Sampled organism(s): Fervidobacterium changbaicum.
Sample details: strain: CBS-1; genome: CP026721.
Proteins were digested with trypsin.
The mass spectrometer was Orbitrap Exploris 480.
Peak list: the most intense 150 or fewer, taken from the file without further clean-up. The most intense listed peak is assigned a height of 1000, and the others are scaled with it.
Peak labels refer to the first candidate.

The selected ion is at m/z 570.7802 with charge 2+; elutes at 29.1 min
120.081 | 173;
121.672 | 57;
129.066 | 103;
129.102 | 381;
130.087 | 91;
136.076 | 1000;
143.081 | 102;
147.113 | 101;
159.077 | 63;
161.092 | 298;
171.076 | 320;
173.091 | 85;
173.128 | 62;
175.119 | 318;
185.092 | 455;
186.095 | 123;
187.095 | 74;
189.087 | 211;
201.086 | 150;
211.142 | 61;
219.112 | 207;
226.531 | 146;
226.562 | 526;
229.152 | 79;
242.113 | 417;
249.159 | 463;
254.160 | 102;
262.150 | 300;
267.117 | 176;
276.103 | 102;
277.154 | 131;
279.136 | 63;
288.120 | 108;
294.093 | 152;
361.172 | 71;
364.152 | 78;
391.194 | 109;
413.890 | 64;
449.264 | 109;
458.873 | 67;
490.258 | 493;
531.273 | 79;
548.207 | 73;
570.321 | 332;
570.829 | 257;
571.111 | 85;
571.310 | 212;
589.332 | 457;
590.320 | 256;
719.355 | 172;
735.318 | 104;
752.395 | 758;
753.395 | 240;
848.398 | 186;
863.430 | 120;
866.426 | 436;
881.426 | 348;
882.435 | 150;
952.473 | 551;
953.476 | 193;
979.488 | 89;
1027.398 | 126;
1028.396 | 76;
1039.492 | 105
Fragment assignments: 175.119 y1, 262.150 y2, 391.194 y3, 490.258 y4, 589.332 y5, 752.395 y6, 881.426 y7, 952.473 y8, 1039.492 y9, 189.087 b2, 863.430 y7-H2O, 171.076 b2-H2O, 242.113 b3-H2O, 161.092 a2, 159.077 int. SA, 173.091 int. AE-CO, 201.086 int. AE, 288.120 int. SAE, 364.152 int. AEY, 136.076 immonium Y, 753.395 y6 iso1, 882.435 y7 iso1, 953.476 y8 iso1
Call: TSAEYVVESR (99%)
Modified residues: none | Monoisotopic mass: 1139.5459 Da | Matched intensity: 51% | Backbone bonds with an ion: 9 of 9 | Protein's organism: Fervidobacterium changbaicum | Specificity: one end was not made by the enzyme | Order not shown by the fragments: none